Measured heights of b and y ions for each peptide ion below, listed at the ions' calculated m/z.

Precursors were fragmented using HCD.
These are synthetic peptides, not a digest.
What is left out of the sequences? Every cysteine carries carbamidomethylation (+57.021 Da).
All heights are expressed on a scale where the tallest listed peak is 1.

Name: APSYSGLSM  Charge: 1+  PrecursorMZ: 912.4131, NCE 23
237.090(0.020) [y2]
256.129(0.020) [b3]
419.193(0.160) [b4]
494.228(0.090) [y5]
506.225(0.250) [b5]
563.246(0.160) [b6]
657.291(0.140) [y6]
676.330(1.000) [b7]
744.323(0.080) [y7]
763.362(0.430) [b8]
841.376(0.130) [y8]

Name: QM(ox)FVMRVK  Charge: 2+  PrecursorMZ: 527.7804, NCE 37
147.113(0.250) [y1]
246.181(0.050) [y2]
276.101(0.080) [b2]
316.699(0.030) [y5++]
390.233(0.090) [y6++]
402.282(0.190) [y3]
454.728(0.180) [b7++]
463.751(0.060) [y7++]
533.323(0.760) [y4]
632.391(0.520) [y5]
779.460(1.000) [y6]
926.495(0.050) [y7]

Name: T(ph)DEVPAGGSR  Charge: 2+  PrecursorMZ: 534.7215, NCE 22
272.646(0.040) [y6++]
297.048(0.020) [b2]
319.172(0.010) [y3]
322.180(0.030) [y7++]
376.194(0.020) [y4]
386.701(0.010) [y8++]
426.091(0.100) [b3]
447.231(0.020) [y5]
525.159(0.100) [b4]
544.284(1.000) [y6]
643.352(0.200) [y7]
772.395(0.050) [y8]
887.422(0.020) [y9]

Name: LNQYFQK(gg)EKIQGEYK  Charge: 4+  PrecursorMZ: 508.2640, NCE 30
147.113(0.370) [y1]
228.134(0.290) [b2]
310.176(0.730) [y2]
356.193(0.180) [b3]
433.243(0.110) [y7++]
496.240(0.230) [y4]
497.764(0.330) [y8++]
504.600(0.180) [y11+++]
519.256(0.180) [b4]
558.954(0.130) [y12+++]
601.641(0.160) [y13+++]
618.833(0.830) [y9++]
624.299(0.340) [y5]
628.648(0.370) [b14+++]
639.655(0.140) [y14+++]
647.333(0.090) [b9++]
666.325(0.110) [b5]
682.862(0.480) [y10++]
737.383(0.290) [y6]
756.396(0.880) [y11++]
837.928(1.000) [y12++]
994.520(0.120) [y8]

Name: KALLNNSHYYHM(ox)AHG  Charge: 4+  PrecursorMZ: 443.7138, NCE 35
200.139(0.113) [b2]
213.098(1.000) [y2]
284.135(0.378) [y3]
284.618(0.094) [y5++]
313.223(0.302) [b3]
344.477(0.094) [y8+++]
366.150(0.038) [y6++]
373.487(0.076) [y9+++]
411.502(0.038) [y10+++]
426.307(0.283) [b4]
431.171(0.302) [y4]
439.746(0.076) [b8++]
447.682(0.113) [y7++]
487.211(0.038) [y12+++]
516.211(0.321) [y8++]
521.277(0.057) [b9++]
540.350(0.094) [b5]
559.727(0.151) [y9++]
566.272(0.076) [b14+++]
568.230(0.283) [y5]
616.749(0.170) [y10++]
654.393(0.057) [b6]
671.339(0.038) [b11++]
673.770(0.396) [y11++]
730.312(0.415) [y12++]
731.293(0.340) [y6]
786.854(0.038) [y13++]
878.484(0.038) [b8]
894.356(0.208) [y7]
1031.415(0.057) [y8]

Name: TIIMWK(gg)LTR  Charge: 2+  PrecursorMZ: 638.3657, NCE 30
175.119(0.070) [y1]
215.139(0.740) [b2]
276.167(0.160) [y2]
328.223(0.320) [b3]
389.251(0.160) [y3]
409.238(0.140) [y5++]
459.264(0.050) [b4]
474.758(0.140) [y6++]
531.300(0.240) [y7++]
587.842(0.020) [y8++]
631.389(0.290) [y4]
645.343(0.020) [b5]
817.468(0.810) [y5]
887.481(0.020) [b6]
948.508(0.980) [y6]
1000.565(0.020) [b7]
1061.592(1.000) [y7]

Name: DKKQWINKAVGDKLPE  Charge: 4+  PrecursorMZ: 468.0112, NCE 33
148.060(0.130) [y1]
244.129(0.100) [b2]
245.113(1.000) [y2]
250.645(0.020) [b4++]
343.685(0.040) [b5++]
358.197(0.080) [y3]
371.545(0.130) [b9+++]
372.224(0.070) [b3]
379.208(0.020) [y7++]
400.227(0.130) [b6++]
404.568(0.050) [b10+++]
457.248(0.040) [b7++]
461.917(0.030) [b12+++]
478.774(0.020) [y9++]
486.292(0.030) [y4]
500.283(0.080) [b4]
504.616(0.060) [b13+++]
521.296(0.130) [b8++]
535.796(0.070) [y10++]
542.310(0.060) [b14+++]
542.638(0.080) [y14+++]
556.814(0.150) [b9++]
574.661(0.010) [b15+++]
585.337(0.030) [y15+++]
592.338(0.060) [y11++]
601.319(0.030) [y5]
606.348(0.030) [b10++]
634.859(0.040) [b11++]
658.341(0.170) [y6]
685.377(0.010) [y12++]
686.362(0.050) [b5]
692.373(0.080) [b12++]
756.420(0.060) [b13++]
757.409(0.060) [y7]
799.446(0.050) [b6]
828.446(0.030) [y8]
913.489(0.020) [b7]

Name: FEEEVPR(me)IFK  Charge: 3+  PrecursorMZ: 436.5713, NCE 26
147.113(0.110) [y1]
277.118(0.370) [b2]
294.181(0.060) [y2]
337.721(0.190) [y5++]
387.255(0.200) [y6++]
406.161(0.020) [b3]
451.777(0.160) [y7++]
516.298(1.000) [y8++]
535.203(0.020) [b4]
577.382(0.020) [y4]
580.819(0.650) [y9++]
674.435(0.860) [y5]
773.503(0.170) [y6]
902.546(0.110) [y7]
1014.525(0.030) [b8]

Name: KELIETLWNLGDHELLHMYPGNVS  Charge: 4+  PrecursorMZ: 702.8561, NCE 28
106.050(0.155) [y1]
205.118(0.048) [y2]
258.145(0.012) [b2]
484.313(0.024) [b4]
613.356(0.012) [b5]
681.362(0.036) [b17+++]
714.403(0.024) [b6]
725.042(0.048) [b18+++]
779.396(0.095) [b19+++]
827.487(0.036) [b7]
830.754(0.167) [b21+++]
868.769(1.000) [b22+++]
896.467(0.024) [b15++]
901.792(0.131) [b23+++]
953.009(0.012) [b16++]
1021.539(0.024) [b17++]
1087.059(0.036) [b18++]
1168.591(0.143) [b19++]

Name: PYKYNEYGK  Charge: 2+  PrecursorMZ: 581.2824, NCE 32
147.113(0.140) [y1]
204.134(0.320) [y2]
261.123(0.350) [b2]
367.198(0.290) [y3]
389.218(0.080) [b3]
451.224(0.180) [y7++]
496.240(0.110) [y4]
532.756(0.240) [y8++]
552.282(0.080) [b4]
610.283(0.240) [y5]
666.325(0.030) [b5]
773.346(0.850) [y6]
795.367(0.080) [b6]
901.441(1.000) [y7]
958.430(0.060) [b7]
1015.452(0.040) [b8]
1064.505(0.550) [y8]